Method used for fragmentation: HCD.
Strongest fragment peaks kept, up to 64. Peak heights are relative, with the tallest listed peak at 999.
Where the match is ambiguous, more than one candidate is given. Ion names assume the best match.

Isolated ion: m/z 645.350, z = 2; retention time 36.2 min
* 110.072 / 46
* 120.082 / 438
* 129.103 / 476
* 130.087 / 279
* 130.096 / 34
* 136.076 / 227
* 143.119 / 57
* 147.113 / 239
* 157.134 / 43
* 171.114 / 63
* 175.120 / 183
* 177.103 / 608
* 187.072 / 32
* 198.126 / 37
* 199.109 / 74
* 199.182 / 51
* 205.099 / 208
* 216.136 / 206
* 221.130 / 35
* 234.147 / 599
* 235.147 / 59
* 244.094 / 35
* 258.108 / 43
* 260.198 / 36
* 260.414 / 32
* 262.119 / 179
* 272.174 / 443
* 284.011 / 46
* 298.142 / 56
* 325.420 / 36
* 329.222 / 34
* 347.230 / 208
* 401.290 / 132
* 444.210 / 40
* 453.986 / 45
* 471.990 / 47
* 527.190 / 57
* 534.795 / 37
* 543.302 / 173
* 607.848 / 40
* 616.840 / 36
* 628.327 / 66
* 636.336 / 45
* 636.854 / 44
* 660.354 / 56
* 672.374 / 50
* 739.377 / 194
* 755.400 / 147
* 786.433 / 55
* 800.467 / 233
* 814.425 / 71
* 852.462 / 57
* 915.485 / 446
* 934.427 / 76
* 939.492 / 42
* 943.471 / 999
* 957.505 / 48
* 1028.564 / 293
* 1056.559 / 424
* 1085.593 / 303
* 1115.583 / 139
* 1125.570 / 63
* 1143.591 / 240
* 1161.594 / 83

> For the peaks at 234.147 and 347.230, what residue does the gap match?
Spacing 113.083 -> leucine or isoleucine (L/I), residue mass 113.084.

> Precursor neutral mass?
From (m/z − 1.00728) × 2 we get 1288.685 Da.

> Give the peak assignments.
{"120.082": "imm F", "129.103": "y1-18", "130.087": "y1-17", "143.119": "internal GI-28", "147.113": "y1", "171.114": "internal GI", "177.103": "a2", "205.099": "b2", "216.136": "y2-18", "234.147": "y2", "262.119": "b3", "298.142": "internal PAE", "329.222": "y3-18", "347.230": "y3", "534.795": "y10-17(2+)", "543.302": "y10(2+)", "616.840": "y11(2+)", "628.327": "b6-18", "636.336": "p-18(2+)", "786.433": "a8", "800.467": "y7", "814.425": "b8", "915.485": "y8", "943.471": "b9", "1028.564": "y9", "1056.559": "b10", "1085.593": "y10", "1115.583": "a11", "1125.570": "b11-18", "1143.591": "b11"}

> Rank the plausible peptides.
GFGIDRPAELSK, 0.99

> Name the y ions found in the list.
y1, y2, y3, y7, y8, y9, y10 and y11.

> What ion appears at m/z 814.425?
The identity of the m/z 814.425 peak is b8: the first 8 residues (GFGIDRPA), charge 1+.

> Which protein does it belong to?
SURP and G-patch domain-containing protein 1 (SUGP1, Q8IWZ8), residues 603 to 614.

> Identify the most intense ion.
What appears at m/z 943.471 is b9, namely the first 9 residues (GFGIDRPAE), charge 1+.